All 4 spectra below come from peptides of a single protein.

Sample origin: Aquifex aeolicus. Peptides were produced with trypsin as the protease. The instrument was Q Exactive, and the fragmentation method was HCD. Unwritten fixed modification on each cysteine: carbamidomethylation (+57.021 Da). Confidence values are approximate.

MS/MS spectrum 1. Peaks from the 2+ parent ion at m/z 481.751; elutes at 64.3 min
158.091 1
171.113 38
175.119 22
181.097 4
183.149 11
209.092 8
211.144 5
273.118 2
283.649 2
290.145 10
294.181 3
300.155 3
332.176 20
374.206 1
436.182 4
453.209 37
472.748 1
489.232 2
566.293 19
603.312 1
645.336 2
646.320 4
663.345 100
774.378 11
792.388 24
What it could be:
1. GIEPIYDR (confidence 0.99)
Annotated peaks:
* 663.345 = y5
* 171.113 = b2
* 453.209 = y3
* 792.388 = y6
* 175.119 = y1
* 332.176 = y5 2+
* 566.293 = y4
* 774.378 = y6-H2O
* 183.149 = internal-PI-CO
* 290.145 = y2
* 211.144 = internal-PI
* 646.320 = y5-NH3
* 436.182 = y3-NH3
* 300.155 = b3
* 283.649 = y4 2+
* 489.232 = internal-PIYD
* 645.336 = y5-H2O
* 273.118 = y2-NH3
* 158.091 = y1-NH3
* 472.748 = precursor-H2O 2+
* 374.206 = internal-PIY

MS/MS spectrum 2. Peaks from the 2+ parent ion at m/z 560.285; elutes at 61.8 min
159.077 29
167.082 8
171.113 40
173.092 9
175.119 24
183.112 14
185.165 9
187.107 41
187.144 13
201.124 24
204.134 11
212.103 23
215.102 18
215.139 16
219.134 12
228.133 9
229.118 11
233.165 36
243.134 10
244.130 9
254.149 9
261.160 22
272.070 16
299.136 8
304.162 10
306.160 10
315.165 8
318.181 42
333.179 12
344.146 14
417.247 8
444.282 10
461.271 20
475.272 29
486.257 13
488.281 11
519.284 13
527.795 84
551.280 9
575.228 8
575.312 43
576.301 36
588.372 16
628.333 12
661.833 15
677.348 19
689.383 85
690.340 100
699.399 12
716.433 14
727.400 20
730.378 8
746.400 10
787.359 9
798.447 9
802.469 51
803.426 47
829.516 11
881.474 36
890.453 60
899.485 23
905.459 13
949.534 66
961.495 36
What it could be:
1. GTASLDSAIER (confidence 0.99)
Annotated peaks:
* 690.340 = y6
* 890.453 = y8
* 803.426 = y7
* 575.312 = y5
* 961.495 = y9
* 159.077 = b2
* 175.119 = y1
* 212.103 = b3-H2O
* 488.281 = y4
* 304.162 = y2
* 551.280 = precursor-H2O 2+
* 417.247 = y3
* 299.136 = b4-H2O

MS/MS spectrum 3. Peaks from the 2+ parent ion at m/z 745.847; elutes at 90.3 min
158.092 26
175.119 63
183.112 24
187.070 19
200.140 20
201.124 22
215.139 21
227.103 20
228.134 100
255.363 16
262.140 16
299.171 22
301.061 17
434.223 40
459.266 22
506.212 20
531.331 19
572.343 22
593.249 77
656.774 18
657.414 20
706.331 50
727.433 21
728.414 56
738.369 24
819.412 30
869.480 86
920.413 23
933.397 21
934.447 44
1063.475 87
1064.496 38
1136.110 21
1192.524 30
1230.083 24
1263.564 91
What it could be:
1. INAEEDLLSDEDK (confidence 0.99)
Annotated peaks:
* 228.134 = b2
* 1263.564 = y11
* 1063.475 = y9
* 593.249 = y5
* 706.331 = y6
* 934.447 = y8
* 1192.524 = y10
* 819.412 = y7
* 183.112 = internal-LS-H2O
* 201.124 = internal-LS
* 299.171 = b3
* 506.212 = y4
* 200.140 = a2
* 262.140 = y2

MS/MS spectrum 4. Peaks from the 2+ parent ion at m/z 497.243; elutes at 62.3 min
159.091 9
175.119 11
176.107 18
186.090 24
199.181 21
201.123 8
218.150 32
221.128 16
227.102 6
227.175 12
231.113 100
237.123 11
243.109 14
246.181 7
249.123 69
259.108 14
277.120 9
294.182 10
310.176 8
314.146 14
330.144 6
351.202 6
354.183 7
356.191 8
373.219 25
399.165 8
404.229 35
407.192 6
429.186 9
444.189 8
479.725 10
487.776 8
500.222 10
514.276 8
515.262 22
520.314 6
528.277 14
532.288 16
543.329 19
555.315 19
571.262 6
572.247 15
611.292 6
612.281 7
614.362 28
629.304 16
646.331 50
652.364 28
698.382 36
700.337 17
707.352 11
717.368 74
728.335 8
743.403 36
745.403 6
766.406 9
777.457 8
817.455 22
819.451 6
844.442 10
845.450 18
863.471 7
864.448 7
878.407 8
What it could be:
1. EFANQWAK (confidence 0.99)
Annotated peaks:
* 717.368 = y6
* 249.123 = a2
* 646.331 = y5
* 404.229 = y3
* 218.150 = y2
* 515.262 = y4-NH3
* 700.337 = y6-NH3
* 629.304 = y5-NH3
* 532.288 = y4
* 572.247 = b5-H2O
* 314.146 = internal-ANQ
* 259.108 = b2-H2O
* 500.222 = internal-ANQW
* 277.120 = b2
* 159.091 = imm. W
* 429.186 = internal-NQW
* 201.123 = y2-NH3
* 514.276 = y4-H2O
* 444.189 = b4-H2O
* 330.144 = b3-H2O

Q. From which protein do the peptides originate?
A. Ferredoxin oxidoreductase gamma subunit (forG1, O67256).

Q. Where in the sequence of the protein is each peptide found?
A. GIEPIYDR (61-68), INAEEDLLSDEDK (107-119), GTASLDSAIER (185-195), EFANQWAK (216-223).

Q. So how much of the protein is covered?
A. Coverage 17% (40/241 residues).